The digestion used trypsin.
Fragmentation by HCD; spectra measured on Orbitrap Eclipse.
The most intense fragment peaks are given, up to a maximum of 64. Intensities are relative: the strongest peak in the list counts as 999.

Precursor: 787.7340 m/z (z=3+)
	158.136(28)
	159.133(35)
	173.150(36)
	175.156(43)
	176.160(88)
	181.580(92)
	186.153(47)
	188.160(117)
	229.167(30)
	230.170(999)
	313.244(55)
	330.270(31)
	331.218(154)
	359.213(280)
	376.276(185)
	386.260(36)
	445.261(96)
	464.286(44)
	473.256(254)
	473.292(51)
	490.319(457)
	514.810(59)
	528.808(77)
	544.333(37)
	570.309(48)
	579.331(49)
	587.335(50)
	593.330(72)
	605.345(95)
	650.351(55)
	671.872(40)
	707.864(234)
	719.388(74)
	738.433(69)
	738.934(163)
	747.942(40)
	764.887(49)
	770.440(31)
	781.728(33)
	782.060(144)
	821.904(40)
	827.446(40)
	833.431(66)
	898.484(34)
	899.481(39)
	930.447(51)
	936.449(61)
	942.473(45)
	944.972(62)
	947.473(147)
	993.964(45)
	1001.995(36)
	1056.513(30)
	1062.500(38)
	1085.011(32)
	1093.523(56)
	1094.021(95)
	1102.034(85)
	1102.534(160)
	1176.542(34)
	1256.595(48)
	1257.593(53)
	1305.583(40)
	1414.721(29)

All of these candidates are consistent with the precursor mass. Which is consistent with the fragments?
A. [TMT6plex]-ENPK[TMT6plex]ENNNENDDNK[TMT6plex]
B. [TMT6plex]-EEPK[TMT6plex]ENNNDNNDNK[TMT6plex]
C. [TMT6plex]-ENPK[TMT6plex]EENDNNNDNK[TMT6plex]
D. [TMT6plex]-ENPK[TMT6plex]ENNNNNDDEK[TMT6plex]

C = [TMT6plex]-ENPK[TMT6plex]EENDNNNDNK[TMT6plex]. Matched b and y ions by option: 12 for A, 14 for B, 23 for C and 9 for D.

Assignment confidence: 99%
Peak annotations: 230.170: whole tag; 331.218: a1; 359.213: b1; 376.276: y1; 445.261: a2; 464.286: b4++; 473.256: b2; 473.292: y2-NH3; 490.319: y2; 528.808: b5++; 570.309: b3; 587.335: y3-H2O; 593.330: b6++; 605.345: y3; 650.351: b7++; 707.864: b8++; 719.388: y4; 764.887: b9++; 781.728: parent-H2O+++; 782.060: parent-NH3+++; 821.904: b10++; 827.446: internal PK[TMT6plex]EEN; 833.431: y5; 930.447: y6-NH3; 936.449: b12++; 942.473: internal PK[TMT6plex]EEND; 944.972: y12++; 947.473: y6; 1001.995: y13++; 1062.500: y7; 1176.542: y8; 1305.583: y9; 1414.721: b8